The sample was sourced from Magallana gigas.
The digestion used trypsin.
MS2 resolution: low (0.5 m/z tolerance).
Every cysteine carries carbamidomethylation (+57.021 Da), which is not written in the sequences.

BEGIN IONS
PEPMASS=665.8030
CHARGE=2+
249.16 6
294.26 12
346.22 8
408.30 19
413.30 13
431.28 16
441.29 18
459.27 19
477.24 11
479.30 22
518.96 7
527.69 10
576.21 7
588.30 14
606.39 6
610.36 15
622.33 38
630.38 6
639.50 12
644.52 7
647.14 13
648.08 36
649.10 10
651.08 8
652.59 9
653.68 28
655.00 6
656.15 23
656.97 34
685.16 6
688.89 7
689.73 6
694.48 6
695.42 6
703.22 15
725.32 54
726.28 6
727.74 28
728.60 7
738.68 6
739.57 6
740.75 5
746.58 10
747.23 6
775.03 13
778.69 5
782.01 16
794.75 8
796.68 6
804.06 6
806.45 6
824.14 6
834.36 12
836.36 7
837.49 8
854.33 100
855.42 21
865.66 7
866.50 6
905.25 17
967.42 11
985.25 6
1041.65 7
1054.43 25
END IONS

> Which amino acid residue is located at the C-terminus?
Lysine (K)

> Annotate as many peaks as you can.
294.26,y(2) +FK
408.30,y(3) +N
479.30,y(4) +A
610.36,y(5) +M
725.32,y(6) +D
854.33,y(7) +E
967.42,y(8) +I
1054.43,y(9) +S
527.69,y(9)^2
477.24,b(4)
606.39,b(5) +E
836.36,y(7)-18
346.22,b(3)-18
459.27,b(4)-18
588.30,b(5)-18
703.22,b(6)-18
834.36,b(7)-18
249.16,a(2)
656.97,prec-18^2
726.28,y(6) M+1
855.42,y(7) M+1

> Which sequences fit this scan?
#1 EFSIEDMANFK	99%

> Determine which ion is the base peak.
Peak m/z 854.33 -> y(7): the last 7 residues (EDMANFK), charge 1+.